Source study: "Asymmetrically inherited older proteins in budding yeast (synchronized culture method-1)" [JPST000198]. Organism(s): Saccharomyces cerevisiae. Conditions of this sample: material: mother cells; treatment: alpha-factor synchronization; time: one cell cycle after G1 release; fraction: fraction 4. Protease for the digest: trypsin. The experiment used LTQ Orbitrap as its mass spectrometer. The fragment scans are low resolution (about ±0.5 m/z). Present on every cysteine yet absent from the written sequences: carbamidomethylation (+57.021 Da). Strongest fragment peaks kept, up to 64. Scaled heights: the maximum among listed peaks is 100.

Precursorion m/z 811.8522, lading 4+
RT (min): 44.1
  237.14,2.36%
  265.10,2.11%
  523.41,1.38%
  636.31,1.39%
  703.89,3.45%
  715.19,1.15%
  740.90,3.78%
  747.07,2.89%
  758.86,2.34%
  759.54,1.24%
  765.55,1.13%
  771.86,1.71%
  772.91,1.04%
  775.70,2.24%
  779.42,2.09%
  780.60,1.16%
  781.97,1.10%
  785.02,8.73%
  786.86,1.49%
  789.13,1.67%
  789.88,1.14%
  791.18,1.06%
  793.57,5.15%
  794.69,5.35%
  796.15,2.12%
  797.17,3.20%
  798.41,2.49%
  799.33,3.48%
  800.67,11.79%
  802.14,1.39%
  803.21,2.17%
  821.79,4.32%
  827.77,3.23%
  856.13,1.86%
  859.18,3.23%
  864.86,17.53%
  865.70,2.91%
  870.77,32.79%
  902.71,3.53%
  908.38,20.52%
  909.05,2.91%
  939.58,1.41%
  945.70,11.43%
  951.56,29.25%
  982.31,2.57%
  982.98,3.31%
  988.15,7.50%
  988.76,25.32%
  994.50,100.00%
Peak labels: 800.67: y15^2+, 864.86: y16^2+ +E, 785.02: y21^3+, 870.77: y23^3+ +EQ, 908.38: y24^3+ +I, 951.56: y25^3+ +E, 994.50: y26^3+ +E, 265.10: b2 +TY, 758.86: b12^2+, 909.05: b15^2+ +EGN, 237.14: a2
Putative peptide: TYEEIEQNEHNEEGNGQESAQDEATHKK (90%)
PTMs: none | Calculated mass: 3243.3824 Da | Precursor error: -0.8 ppm | Cleavages seen: 8 of 27 | From protein: Ubiquitin carboxyl-terminal hydrolase 1 (UBP1, P25037) | Protein positions: 136-163 | Residues the ladder does not order: T1-Y2, E6-Q7, N8-E12, G14-N15, G16-K28